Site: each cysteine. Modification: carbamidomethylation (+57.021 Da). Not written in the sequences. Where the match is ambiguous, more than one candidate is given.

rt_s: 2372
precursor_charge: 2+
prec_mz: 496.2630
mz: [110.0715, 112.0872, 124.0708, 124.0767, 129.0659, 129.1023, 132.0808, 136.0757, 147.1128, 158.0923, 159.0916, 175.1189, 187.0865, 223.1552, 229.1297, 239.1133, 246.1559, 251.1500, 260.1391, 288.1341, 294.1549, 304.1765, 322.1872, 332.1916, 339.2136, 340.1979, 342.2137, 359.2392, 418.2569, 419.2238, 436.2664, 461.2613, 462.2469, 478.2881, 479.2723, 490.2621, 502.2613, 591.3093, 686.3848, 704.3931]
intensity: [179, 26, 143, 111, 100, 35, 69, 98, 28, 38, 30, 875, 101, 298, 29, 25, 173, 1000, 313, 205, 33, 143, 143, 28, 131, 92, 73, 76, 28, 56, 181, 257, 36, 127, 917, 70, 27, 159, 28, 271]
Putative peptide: TWLTASNAK, confident
Molecular formula: C44H70N12O14
Monoisotopic mass: 990.5134 Da
Error: -2.0 ppm
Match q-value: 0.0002
Protein's organism: Phaffia rhodozyma
Precursor neutral mass: 990.511 Da
What each peak is:
147.1128	y1 +K
332.1916	y3 +NA
419.2238	y4 +S
490.2621	y5 +A
591.3093	y6 +T
704.3931	y7 +L
288.1341	b2 +TW
502.2613	b4 +LT
129.1023	y1-H2O
686.3848	y7-H2O
260.1391	a2
159.0916	immonium W

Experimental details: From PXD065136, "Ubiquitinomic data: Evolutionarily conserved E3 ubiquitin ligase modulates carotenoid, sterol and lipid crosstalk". Organism: Phaffia rhodozyma. Experimental condition: strain: CBS 6938; material: cells; time: 12 h culture; extract: K-ε-GG ubiquitin remnant peptide enrichment. The proteins were cleaved with trypsin. Recorded with HCD fragmentation (instrument: Q Exactive HF-X).